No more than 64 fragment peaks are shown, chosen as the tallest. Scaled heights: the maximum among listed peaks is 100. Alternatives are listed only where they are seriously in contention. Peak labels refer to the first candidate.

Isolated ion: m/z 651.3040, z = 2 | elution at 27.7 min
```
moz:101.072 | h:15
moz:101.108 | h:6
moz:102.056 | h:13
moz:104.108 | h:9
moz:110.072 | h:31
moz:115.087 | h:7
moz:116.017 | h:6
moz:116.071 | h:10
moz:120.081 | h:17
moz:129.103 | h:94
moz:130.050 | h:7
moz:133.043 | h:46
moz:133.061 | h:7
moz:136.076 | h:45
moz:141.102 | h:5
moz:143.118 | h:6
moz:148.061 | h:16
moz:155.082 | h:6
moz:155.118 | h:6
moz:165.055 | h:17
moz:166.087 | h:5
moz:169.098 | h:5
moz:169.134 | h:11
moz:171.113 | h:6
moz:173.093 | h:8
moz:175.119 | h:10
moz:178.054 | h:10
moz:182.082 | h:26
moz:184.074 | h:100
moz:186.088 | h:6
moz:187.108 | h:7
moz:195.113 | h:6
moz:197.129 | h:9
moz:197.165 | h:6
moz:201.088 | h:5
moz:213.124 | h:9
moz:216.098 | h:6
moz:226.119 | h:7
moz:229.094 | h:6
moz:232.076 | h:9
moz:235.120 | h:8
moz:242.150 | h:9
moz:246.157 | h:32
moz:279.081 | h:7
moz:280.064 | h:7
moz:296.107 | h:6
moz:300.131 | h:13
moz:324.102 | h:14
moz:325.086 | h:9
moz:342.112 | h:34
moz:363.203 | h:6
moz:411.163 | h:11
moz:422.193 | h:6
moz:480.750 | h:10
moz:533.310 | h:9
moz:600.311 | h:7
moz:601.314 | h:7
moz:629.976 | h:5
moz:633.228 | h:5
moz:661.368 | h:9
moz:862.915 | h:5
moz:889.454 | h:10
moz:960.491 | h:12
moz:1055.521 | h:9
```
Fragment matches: 182.082 [y1 +Y]; 342.112 [y2 +C(cam)]; 363.203 [b3 +KYA]; 533.310 [b5 +GL]; 661.368 [b6 +Q]; 889.454 [b9 +GGN]; 960.491 [b10 +A]; 480.750 [b10++]; 324.102 [y2-H2O]; 101.108 [a1]; 101.072 [immonium Q]; 133.043 [immonium C(cam)]; 136.076 [immonium Y]
First choice: KYAGLQGGNAC(cam)Y (prob. 99%)
Mods: carbamidomethylation on C11
Chemical formula: C56H84N16O18S
Calculated mass: 1300.5870 Da
Error: +4.9 ppm
Explained intensity: 28%
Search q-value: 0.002
Termini: one end was not made by the enzyme

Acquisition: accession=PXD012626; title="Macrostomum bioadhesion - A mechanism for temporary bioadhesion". Biological source: Macrostomum lignano. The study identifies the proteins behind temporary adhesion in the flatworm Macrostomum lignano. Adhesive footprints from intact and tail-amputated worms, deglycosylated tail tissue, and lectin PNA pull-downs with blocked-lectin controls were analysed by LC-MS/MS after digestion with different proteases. Conditions of this sample: strain: DV1; material: tail tissue; extract: deglycosylated. Protease: Lys-N. MS instrument: Q Exactive | fragmentation: HCD.